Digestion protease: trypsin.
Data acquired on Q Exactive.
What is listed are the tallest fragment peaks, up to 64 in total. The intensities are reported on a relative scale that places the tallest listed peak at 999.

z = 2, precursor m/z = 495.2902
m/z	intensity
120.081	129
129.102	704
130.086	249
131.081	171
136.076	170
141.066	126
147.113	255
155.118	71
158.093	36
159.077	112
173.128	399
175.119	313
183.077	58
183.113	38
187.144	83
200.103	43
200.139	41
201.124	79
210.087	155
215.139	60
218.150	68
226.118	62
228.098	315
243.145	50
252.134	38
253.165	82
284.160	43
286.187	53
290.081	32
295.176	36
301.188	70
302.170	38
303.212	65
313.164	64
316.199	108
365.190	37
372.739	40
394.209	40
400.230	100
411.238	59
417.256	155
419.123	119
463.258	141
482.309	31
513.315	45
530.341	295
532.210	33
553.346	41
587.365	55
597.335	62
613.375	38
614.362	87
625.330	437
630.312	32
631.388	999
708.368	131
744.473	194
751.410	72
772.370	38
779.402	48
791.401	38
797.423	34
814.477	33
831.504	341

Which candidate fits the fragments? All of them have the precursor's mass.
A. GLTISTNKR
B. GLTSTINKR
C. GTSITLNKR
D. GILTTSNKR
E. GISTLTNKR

Choose C, GTSITLNKR. b and y ions that find a matching peak: 3 for A, 6 for B, 10 for C, 3 for D and 5 for E.

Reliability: 99%
Explained peaks: y5 at 631.388 | SI-CO internal at 173.128 | y7 at 831.504 | b3-H2O at 228.098 | y1 at 175.119 | y4 at 530.341 | y6 at 744.473 | a2 at 131.081 | y3 at 417.256 | b2-H2O at 141.066 | b2 at 159.077 | y5++ at 316.199 | y3-NH3 at 400.230 | y5-NH3 at 614.362 | IT-CO internal at 187.144 | SI internal at 201.124 | y2 at 303.212 | IT internal at 215.139 | y2-NH3 at 286.187 | NK internal at 243.145 | y4-NH3 at 513.315 | TSI-H2O internal at 284.160 | y6++ at 372.739 | y5-H2O at 613.375 | SI-H2O internal at 183.113 | TSI internal at 302.170 | y1-NH3 at 158.093 | y7-NH3 at 814.477